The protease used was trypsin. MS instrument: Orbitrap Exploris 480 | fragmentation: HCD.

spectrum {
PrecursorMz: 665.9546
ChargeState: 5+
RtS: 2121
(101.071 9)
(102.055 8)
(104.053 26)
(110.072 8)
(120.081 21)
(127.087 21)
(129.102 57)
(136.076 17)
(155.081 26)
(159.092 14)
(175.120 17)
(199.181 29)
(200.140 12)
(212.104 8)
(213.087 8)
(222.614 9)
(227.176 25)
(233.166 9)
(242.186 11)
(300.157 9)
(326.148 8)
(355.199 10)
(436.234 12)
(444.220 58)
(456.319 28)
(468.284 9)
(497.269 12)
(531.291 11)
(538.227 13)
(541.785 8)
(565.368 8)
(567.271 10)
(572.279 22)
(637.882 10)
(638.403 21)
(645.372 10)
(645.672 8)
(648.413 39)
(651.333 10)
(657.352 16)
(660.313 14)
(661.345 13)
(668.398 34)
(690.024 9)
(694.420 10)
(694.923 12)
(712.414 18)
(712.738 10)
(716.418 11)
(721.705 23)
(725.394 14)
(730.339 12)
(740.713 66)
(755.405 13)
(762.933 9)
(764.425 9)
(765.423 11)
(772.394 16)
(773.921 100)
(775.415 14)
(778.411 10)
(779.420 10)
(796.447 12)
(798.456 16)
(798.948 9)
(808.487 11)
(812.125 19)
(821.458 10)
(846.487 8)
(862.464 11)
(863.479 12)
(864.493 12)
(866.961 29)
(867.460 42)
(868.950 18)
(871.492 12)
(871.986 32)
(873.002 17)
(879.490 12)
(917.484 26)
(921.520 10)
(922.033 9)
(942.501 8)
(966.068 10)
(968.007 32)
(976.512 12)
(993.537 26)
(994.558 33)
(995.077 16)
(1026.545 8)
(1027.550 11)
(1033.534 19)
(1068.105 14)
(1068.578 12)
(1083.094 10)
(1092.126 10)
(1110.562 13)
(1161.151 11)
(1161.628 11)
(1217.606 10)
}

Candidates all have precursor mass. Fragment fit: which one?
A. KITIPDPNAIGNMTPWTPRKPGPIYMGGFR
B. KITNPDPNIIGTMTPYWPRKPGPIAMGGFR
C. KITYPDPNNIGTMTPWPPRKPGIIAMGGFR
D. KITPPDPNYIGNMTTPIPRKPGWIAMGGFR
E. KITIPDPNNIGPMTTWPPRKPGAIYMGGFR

It's E: KITIPDPNNIGPMTTWPPRKPGAIYMGGFR. Looking at matched b and y ions, we get 8 for A, 12 for B, 4 for C, 5 for D and 21 for E.

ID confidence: secure, 99%
Peak identities: M immonium at 104.053 | F immonium at 120.081 | Y immonium at 136.076 | W immonium at 159.092 | y1+ at 175.120 | b2+ at 242.186 | int PNN at 326.148 | y4+ at 436.234 | b4+ at 456.319 | b9++ at 497.269 | int PDPNN at 538.227 | y5+ at 567.271 | y17+++ at 645.672 | b6+ at 668.398 | y19+++ at 721.705 | y13++ at 725.394 | y6+ at 730.339 | y20+++ at 740.713 | y14++ at 773.921 | y21+++ at 778.411 | b8-NH3+ at 862.464 | y15++ at 866.961 | y15++ M+1 at 867.460 | b8+ at 879.490 | y16++ at 917.484 | y17++ at 968.007 | b9-NH3+ at 976.512 | b9+ at 993.537 | y18++ at 1033.534 | y20++ at 1110.562